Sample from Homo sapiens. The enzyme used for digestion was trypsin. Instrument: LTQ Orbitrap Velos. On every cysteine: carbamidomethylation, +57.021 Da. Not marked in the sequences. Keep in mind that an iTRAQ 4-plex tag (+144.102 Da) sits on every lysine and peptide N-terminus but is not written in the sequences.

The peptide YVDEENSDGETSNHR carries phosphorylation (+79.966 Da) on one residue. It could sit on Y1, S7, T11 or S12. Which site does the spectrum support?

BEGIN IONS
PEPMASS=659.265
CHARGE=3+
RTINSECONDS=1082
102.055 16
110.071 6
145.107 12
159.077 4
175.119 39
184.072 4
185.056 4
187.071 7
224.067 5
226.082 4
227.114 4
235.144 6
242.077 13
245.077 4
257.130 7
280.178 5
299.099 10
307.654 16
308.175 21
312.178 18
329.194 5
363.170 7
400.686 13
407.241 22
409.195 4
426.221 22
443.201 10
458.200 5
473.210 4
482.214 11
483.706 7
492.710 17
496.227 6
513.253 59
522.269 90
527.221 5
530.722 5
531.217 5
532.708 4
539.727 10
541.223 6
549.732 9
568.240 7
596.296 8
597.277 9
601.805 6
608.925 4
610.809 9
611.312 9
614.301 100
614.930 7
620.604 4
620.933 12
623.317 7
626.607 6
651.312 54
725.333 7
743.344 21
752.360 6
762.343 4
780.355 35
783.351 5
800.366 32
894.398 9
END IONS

The modification must be on S7, not on T11, to fit y5 at 614.301, y6 at 743.344 and y7 at 800.366. The site that agrees with y4 at 513.253, y5 at 614.301 and y7 at 800.366 is S7 and not S12. Putting the modification on S7 matches b3 at 522.269, b4 at 651.312 and b5 at 780.355; putting it on Y1 does not. With the modification at S7, the peptide reads YVDEENS(+79.97)DGETSNHR.

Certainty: almost certain
Marked peaks: 175.119 (y1), 312.178 (y2), 426.221 (y3), 513.253 (y4), 257.130 (y4++), 614.301 (y5), 307.654 (y5++), 743.344 (y6), 800.366 (y7), 400.686 (y7++), 458.200 (y8++), 308.175 (b1), 407.241 (b2), 522.269 (b3), 651.312 (b4), 780.355 (b5), 894.398 (b6), 409.195 (y3-NH3), 496.227 (y4-NH3), 596.296 (y5-H2O), 597.277 (y5-NH3), 725.333 (y6-H2O), 363.170 (y6-H2O++), 492.710 (y9-H3PO4++), 549.732 (y10-H3PO4++), 762.343 (b5-H2O), 280.178 (a1), 623.317 (a4), 752.360 (a5), 626.607 (p-H3PO4+++), 159.077 (internal GE-CO), 187.071 (internal GE), 245.077 (internal DE), 102.055 (E immonium), 110.071 (H immonium)